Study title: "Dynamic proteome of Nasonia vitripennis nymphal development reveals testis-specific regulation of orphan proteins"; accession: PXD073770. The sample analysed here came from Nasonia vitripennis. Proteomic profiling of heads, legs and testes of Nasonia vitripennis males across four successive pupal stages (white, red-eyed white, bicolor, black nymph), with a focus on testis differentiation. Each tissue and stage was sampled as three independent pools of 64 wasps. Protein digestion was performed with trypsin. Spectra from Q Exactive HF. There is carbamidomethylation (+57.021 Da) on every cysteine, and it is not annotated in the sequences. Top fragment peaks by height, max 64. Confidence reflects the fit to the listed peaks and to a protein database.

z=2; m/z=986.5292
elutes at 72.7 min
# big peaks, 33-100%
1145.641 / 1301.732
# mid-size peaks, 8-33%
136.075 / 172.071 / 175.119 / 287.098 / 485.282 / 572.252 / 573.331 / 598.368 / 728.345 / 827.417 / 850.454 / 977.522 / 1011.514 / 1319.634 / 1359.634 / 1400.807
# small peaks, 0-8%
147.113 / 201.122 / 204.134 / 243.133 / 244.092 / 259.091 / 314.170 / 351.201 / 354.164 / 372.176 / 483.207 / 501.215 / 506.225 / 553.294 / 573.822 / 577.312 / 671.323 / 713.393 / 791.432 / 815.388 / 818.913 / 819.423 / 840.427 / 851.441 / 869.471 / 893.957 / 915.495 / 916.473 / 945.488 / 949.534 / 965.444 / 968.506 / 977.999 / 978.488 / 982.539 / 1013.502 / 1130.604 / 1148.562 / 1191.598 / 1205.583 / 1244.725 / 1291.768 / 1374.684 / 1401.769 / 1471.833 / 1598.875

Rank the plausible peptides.
1. EELEAVGVPVVHDLPGVGR	99%

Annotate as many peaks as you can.
- 175.119: y1
- 243.133: EL internal
- 259.091: b2
- 314.170: LEA internal
- 354.164: b3-H2O
- 372.176: b3
- 483.207: b4-H2O
- 485.282: y5
- 501.215: b4
- 572.252: b5
- 573.331: y11^2
- 598.368: y6
- 671.323: b6
- 713.393: y7
- 728.345: b7
- 827.417: b8
- 850.454: y8
- 949.534: y9
- 977.522: precursor-H2O^2
- 977.999: precursor-NH3^2
- 1145.641: y11
- 1244.725: y12
- 1301.732: y13
- 1374.684: b13
- 1400.807: y14
- 1471.833: y15
Probably mixed in: NGDFNESTYYM(ox)EGNLGHPVFDTTFGK (3+), giving y1 147.113, b2 172.071, y2 204.134, b3 287.098, y3 351.201, y5 553.294, y7 815.388, y9 1011.514